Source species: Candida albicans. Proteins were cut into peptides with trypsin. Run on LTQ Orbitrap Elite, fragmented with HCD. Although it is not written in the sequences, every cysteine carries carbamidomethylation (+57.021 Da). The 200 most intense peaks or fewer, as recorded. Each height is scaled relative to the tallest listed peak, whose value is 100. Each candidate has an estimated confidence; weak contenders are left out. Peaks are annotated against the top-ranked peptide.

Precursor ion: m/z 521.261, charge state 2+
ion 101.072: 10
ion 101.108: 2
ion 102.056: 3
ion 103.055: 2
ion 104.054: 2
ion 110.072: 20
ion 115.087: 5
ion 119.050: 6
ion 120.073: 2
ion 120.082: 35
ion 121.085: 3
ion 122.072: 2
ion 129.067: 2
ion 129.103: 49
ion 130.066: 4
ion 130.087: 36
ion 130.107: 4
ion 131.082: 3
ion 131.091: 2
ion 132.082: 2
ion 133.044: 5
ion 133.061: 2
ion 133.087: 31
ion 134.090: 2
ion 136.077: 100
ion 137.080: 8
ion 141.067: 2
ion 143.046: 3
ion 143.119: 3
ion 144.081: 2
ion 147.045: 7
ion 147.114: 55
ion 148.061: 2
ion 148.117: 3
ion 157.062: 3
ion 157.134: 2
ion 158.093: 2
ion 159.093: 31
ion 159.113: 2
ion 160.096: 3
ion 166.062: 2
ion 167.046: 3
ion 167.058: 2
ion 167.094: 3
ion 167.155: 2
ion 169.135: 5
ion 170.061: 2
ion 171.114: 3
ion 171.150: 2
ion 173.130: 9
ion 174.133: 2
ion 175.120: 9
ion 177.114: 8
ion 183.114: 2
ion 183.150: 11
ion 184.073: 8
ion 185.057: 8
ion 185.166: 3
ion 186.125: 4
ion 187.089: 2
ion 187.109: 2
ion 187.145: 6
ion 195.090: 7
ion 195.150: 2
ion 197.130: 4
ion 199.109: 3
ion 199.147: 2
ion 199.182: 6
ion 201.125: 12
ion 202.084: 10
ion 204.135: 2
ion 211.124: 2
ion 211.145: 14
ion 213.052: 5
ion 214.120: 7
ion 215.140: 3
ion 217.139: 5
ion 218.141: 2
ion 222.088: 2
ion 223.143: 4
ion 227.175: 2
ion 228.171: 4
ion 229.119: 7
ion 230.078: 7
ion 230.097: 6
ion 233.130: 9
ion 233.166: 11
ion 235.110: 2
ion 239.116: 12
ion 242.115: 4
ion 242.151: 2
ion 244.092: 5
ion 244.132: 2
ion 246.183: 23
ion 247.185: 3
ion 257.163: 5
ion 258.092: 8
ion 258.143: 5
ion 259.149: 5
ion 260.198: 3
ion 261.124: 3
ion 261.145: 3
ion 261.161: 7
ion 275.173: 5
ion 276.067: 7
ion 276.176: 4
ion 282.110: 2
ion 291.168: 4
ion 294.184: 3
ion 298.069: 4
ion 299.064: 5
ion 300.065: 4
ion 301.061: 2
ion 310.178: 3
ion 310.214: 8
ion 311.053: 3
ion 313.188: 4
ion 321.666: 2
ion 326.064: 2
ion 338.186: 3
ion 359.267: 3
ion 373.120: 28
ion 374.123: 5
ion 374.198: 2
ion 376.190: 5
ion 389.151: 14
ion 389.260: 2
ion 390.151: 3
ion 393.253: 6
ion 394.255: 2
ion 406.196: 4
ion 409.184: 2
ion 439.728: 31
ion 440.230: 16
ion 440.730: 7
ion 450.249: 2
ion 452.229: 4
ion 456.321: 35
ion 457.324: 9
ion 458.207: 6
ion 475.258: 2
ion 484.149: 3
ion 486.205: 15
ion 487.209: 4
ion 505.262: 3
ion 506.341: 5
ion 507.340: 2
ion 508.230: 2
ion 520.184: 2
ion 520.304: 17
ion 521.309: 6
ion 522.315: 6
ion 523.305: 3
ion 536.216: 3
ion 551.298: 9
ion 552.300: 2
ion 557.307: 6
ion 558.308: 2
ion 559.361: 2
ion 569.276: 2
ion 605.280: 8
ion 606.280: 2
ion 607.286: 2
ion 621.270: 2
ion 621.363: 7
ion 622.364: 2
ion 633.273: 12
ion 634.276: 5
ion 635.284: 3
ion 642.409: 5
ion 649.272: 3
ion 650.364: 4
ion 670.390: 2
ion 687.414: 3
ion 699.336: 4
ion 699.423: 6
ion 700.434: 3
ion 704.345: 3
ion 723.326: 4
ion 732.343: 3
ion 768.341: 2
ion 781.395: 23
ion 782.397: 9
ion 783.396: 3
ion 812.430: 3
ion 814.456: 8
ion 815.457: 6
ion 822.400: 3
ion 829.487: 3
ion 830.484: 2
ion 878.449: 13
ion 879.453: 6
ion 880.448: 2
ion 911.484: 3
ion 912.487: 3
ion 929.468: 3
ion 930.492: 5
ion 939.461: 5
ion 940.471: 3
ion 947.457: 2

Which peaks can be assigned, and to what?
imm(K) at 101.108, imm(F) at 120.082, imm(F) isotope at 121.085, y1-H2O+ at 129.103, y1-NH3+ at 130.087, y1-H2O+ isotope at 130.107, y1-NH3+ isotope at 131.091, imm(C(cam)) at 133.044, imm(Y) at 136.077, imm(Y) isotope at 137.080, y1+ at 147.114, y1+ isotope at 148.117, y2-H2O+ at 228.171, a2+ at 233.130, y2+ at 246.183, y2+ isotope at 247.185, b2+ at 261.124, internal PCD at 373.120, internal PCD isotope at 374.123, internal DLF at 376.190, internal CDL at 389.151, internal CDL isotope at 390.151, y3+ at 393.253, y3+ isotope at 394.255, y7++ at 439.728, y7++ isotope at 440.230, y7++ 2nd isotope at 440.730, internal DLFV at 475.258, internal PCDL at 486.205, internal PCDL isotope at 487.209, y4+ at 506.341, y4+ isotope at 507.340, internal CDLF at 536.216, a5+ at 621.270, y5+ at 621.363, y5+ isotope at 622.364, internal PCDLF at 633.273, internal PCDLF isotope at 634.276, internal PCDLF 2nd isotope at 635.284, b5+ at 649.272, internal PCDLFV at 732.343, y6+ at 781.395, y6+ isotope at 782.397, y6+ 2nd isotope at 783.396, y7+ at 878.449, y7+ isotope at 879.453

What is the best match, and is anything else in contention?
YPCDLFVK (prob. 99%)

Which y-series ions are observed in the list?
y1, y2, y3, y4, y5, y6 and y7.

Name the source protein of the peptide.
Sphinganine kinase (LCB4, Q5A3L3), residues 344 to 351.

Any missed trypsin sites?
Missed cleavages: none.